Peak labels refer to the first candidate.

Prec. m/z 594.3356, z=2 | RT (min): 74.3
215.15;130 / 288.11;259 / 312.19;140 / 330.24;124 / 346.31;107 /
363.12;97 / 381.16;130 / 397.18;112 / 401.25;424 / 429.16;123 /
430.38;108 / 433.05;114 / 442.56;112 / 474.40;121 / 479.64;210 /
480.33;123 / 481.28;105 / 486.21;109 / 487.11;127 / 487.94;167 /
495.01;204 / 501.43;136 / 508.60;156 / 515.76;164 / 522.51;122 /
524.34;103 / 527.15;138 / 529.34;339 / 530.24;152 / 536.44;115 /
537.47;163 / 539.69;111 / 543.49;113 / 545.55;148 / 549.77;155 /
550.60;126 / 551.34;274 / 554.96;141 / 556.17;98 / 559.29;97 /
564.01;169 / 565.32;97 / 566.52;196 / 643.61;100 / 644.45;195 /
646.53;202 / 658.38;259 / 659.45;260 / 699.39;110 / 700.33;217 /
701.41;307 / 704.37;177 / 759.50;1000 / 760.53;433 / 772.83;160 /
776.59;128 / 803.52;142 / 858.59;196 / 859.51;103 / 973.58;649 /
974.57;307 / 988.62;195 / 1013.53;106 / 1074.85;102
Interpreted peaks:
mz,ion
288.11,y2 +LR
401.25,y3 +I
529.34,y4 +Q
658.38,y5 +E
759.50,y6 +T
858.59,y7 +V
973.58,y8 +D
215.15,b2 +IT
330.24,b3 +D
429.16,b4 +V
659.45,b6 +TE
1013.53,b9 +QIL
312.19,b3-H2O
760.53,y6 iso1
859.51,y7 iso1
974.57,y8 iso1
Match: ITDVTEQILR
Match confidence: 99%
Calculated monoisotopic mass: 1186.6558 Da
Mass error: +0.8 ppm
Matched intensity: 41%
Cleavages seen: 8 of 9
Order taken from the database: I1-T2

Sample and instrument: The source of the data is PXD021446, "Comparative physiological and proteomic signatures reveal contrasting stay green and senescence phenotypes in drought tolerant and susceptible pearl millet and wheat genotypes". Species in the dataset: Triticum aestivum and [Pennisetum] glaucum subsp. monodii. Sample conditions: extract: total protein, SDS-PAGE pre-fractionated, in-gel tryptic digest. Cleavage enzyme: trypsin. Acquisition: CID on LTQ Orbitrap Elite. Low-resolution MS/MS; allow 0.5 m/z on fragment masses.